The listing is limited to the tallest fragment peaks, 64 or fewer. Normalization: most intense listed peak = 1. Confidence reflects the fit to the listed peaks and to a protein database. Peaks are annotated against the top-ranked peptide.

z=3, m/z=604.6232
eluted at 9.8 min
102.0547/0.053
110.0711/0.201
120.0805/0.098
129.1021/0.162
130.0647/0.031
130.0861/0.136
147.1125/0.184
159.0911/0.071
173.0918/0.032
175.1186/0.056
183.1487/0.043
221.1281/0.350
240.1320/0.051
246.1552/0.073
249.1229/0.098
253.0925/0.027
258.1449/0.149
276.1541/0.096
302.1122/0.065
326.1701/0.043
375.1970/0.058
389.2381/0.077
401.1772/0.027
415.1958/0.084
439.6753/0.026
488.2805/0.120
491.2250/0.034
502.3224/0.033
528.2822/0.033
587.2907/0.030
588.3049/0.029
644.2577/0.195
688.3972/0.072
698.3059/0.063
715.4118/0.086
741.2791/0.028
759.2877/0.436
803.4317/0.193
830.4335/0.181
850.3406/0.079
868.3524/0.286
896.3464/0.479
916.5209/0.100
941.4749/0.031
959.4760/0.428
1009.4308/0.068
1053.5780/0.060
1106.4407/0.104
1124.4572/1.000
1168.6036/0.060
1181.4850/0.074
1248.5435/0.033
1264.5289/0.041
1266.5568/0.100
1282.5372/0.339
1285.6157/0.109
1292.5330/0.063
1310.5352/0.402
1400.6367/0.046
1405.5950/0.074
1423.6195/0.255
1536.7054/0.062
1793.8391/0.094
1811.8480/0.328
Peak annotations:
| m/z | ion |
|---|---|
| 102.0547 | a1 |
| 110.0711 | imm. H |
| 129.1021 | y1-H2O |
| 130.0861 | y1-NH3 |
| 147.1125 | y1 |
| 159.0911 | imm. W |
| 253.0925 | DH internal |
| 258.1449 | y2-H2O |
| 276.1541 | y2 |
| 302.1122 | DW internal |
| 389.2381 | y3 |
| 401.1772 | b3 |
| 415.1958 | IDW internal |
| 439.6753 | b7-H2O(2+) |
| 502.3224 | y4 |
| 528.2822 | IDWL internal |
| 644.2577 | b5 |
| 688.3972 | y5 |
| 741.2791 | b6-H2O |
| 759.2877 | b6 |
| 803.4317 | y6 |
| 868.3524 | a7 |
| 896.3464 | b7 |
| 1009.4308 | b8 |
| 1053.5780 | y8 |
| 1106.4407 | b9-H2O |
| 1124.4572 | b9 |
| 1168.6036 | y9 |
| 1282.5372 | a10 |
| 1292.5330 | b10-H2O |
| 1310.5352 | b10 |
| 1423.6195 | b11 |
| 1536.7054 | b12 |
| 1811.8480 | parent |
Suggested sequence: ERDQDDHIDWLLEK (99%)
Modified residues: none; Monoisotopic mass: 1810.8486 Da; Precursor error: -0.5 ppm; Backbone bonds with an ion: 10 of 13
Probably co-isolated: TFEDNLIEAR (2+, m/z 604.30): y1 175.1186, y2 246.1552, b2 249.1229, y3 375.1970, y4 488.2805, y6 715.4118, y7 830.4335, y8 959.4760

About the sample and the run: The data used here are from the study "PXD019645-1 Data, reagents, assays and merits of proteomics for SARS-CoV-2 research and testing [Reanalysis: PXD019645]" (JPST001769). The peptides come from proteins digested with trypsin. Data acquired on Orbitrap Fusion Lumos.